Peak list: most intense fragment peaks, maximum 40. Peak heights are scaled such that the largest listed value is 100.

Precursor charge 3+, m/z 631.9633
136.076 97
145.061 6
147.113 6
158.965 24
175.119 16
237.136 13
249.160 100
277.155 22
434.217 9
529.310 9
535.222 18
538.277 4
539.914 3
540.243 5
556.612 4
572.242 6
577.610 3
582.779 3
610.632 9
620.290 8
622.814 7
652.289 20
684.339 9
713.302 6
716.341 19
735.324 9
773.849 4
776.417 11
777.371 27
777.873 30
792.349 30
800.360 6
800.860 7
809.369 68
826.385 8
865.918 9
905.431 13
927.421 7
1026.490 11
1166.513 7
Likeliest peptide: YIADKHNM[+15.9949]LGGC[+45.9877]PKER
ID confidence: high
Close rivals: none
Protein match: Glutathione S-transferase class-mu 26 kDa isozyme (P08515)
Location: 74-89
Protein's organism: Schistosoma japonicum
Explained peaks:
136.076 97 immonium Y
145.061 6 unknown
147.113 6 unknown
158.965 24 unknown
175.119 16 y1
237.136 13 unknown
249.160 100 a2
277.155 22 b2
434.217 9 unknown
529.310 9 y4
535.222 18 unknown
538.277 4 unknown
539.914 3 y14(3+)
540.243 5 y14(3+) M+1
556.612 4 unknown
572.242 6 unknown
577.610 3 y15(3+)
582.779 3 unknown
610.632 9 precursor-CH4SO(3+)
620.290 8 y11-CH4SO(2+)
622.814 7 unknown
652.289 20 y11(2+)
684.339 9 y12-CH4SO(2+)
713.302 6 unknown
716.341 19 y12(2+)
735.324 9 y6
773.849 4 y13(2+)
776.417 11 unknown
777.371 27 y14-CH4SO(2+)
777.873 30 y14-CH4SO(2+) M+1
792.349 30 y7
800.360 6 y14-H2O(2+)
800.860 7 y14-NH3(2+)
809.369 68 y14(2+)
826.385 8 unknown
865.918 9 y15(2+)
905.431 13 y8
927.421 7 unknown
1026.490 11 unknown
1166.513 7 y10

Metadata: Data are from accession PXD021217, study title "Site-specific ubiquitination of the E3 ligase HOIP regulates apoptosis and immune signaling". Sample species: Homo sapiens. Conditions of this sample: strain: HEK293T; material: cells; extract: GST-linear TUBE pulldown, in-gel tryptic digest. Protease: trypsin. Instrument: Q Exactive, HCD.